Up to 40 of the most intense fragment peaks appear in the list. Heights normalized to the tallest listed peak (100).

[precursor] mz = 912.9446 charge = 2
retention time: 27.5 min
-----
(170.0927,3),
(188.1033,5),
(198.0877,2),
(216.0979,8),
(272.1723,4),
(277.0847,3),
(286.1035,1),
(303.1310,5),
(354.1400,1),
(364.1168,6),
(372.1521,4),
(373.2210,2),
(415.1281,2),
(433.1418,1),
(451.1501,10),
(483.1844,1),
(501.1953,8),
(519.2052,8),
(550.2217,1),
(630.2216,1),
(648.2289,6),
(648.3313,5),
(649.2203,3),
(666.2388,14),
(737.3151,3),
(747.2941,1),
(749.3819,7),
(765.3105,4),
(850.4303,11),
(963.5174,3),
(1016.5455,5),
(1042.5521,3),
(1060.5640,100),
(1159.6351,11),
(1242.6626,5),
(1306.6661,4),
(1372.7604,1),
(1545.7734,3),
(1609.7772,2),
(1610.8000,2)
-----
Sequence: [+57.0215]-SASSEM[+15.9949]VPITTSSTTPR, probability 70%
Observed mass: 1823.875 Da
Peak assignments:
ion	m/z
a2	188.10
b2-H2O	198.09
b2	216.10
y2	272.17
EM[+15.9949] internal	277.08
b3	303.13
SEM[+15.9949] internal	364.12
b4-H2O	372.15
y3	373.22
SSEM[+15.9949] internal	451.15
b5-H2O	501.20
b5	519.21
b6-H2O	648.23
y6	648.33
b6	666.24
a7	737.32
b7-H2O	747.29
y7	749.38
b7	765.31
y8	850.43
y9	963.52
y10-H2O	1042.55
y10	1060.56
y11	1159.64
y12	1306.67
y15-CH4SO	1545.77
y15	1609.78

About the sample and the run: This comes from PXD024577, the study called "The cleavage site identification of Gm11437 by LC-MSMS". organism=Mus musculus. The study aims to find the cleavage site that produces Famsin, the N-terminal cleavage product of the single-transmembrane protein Gm11437. The N-terminal product was purified from the culture medium of Sf9 insect cells infected with Gm11437-FLAG-His. The protein gel band was digested with different protease combinations and analysed by LC-MS/MS to map its sequence. Conditions of this sample: strain: Sf9 cells; material: purified protein from culture medium (gel band); genotype: expression of mouse Gm11437-FLAG-His; extract: in-gel digestion. Digestion of the proteins employed trypsin. Run on Q Exactive.